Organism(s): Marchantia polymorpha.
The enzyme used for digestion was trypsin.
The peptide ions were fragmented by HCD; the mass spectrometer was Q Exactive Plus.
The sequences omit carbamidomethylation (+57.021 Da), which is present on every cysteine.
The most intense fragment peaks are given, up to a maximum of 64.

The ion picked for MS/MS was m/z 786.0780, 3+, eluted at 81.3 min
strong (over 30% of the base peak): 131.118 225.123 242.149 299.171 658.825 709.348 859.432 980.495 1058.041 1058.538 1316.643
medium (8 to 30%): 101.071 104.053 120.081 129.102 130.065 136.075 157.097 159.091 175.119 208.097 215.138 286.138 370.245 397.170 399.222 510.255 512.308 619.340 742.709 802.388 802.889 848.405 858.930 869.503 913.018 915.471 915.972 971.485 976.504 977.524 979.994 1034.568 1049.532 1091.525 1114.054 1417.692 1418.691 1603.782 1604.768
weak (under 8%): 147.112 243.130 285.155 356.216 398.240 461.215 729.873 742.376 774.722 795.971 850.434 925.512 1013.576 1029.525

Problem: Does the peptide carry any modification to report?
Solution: No.

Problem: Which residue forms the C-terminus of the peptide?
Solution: Arginine, i.e. R.

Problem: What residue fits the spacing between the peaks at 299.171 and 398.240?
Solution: Measured gap 99.069 versus residue mass 99.068: a match to valine (V).

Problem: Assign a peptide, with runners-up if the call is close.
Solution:
#1 LQGVEILWTPQDKNDTLTER (0.99)

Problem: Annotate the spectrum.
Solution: 101.07 [Imm-Q] | 129.10 [int GV-CO] | 157.10 [int GV] | 159.09 [Imm-W] | 175.12 [y1] | 215.14 [int TL] | 225.12 [b2-NH3] | 242.15 [b2] | 285.16 [int QGV] | 286.14 [int GVE] | 299.17 [b3] | 356.22 [int EIL] | 370.25 [a4] | 398.24 [b4] | 399.22 [int GVEI] | 510.26 [b5-NH3] | 619.34 [y5] | 658.83 [y11++] | 709.35 [y12++] | 802.39 [y13++] | 802.89 [y13++ M+1] | 848.41 [y7] | 858.93 [y14++] | 859.43 [y14++ M+1] | 915.47 [y15++] | 915.97 [y15++ M+1] | 971.49 [y16-NH3++] | 976.50 [y8] | 979.99 [y16++] | 980.50 [y16++ M+1] | 1029.53 [y17++] | 1049.53 [y18-NH3++] | 1058.04 [y18++] | 1058.54 [y18++ M+1] | 1091.53 [y9] | 1316.64 [y11] | 1417.69 [y12] | 1418.69 [y12 M+1] | 1603.78 [y13]